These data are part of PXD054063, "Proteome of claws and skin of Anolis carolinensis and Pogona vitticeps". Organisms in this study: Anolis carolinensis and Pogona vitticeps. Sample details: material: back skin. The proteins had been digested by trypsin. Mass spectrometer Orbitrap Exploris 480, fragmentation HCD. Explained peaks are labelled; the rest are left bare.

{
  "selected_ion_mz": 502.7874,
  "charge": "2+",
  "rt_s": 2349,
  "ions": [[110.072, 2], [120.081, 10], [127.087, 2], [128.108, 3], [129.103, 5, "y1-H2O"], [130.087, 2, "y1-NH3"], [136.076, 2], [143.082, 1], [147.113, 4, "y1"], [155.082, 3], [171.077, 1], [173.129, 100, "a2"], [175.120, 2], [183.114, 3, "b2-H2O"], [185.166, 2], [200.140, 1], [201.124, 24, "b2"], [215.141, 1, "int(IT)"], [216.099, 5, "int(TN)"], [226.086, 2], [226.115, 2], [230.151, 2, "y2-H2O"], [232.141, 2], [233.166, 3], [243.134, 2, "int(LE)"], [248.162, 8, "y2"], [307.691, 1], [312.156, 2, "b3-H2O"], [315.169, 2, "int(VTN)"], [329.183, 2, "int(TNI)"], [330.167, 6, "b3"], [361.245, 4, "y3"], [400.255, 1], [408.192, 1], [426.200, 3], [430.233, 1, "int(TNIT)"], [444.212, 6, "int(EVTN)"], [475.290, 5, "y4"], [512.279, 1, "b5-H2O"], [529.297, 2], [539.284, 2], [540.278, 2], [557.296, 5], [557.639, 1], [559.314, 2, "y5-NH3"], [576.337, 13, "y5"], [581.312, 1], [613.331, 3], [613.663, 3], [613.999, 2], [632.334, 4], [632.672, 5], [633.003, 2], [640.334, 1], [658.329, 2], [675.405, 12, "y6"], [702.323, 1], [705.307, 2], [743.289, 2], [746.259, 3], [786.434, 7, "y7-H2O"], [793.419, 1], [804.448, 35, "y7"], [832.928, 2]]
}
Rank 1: SLEVTNITK
Conf.: 50%
Also possible: SIEVTNITK (50%)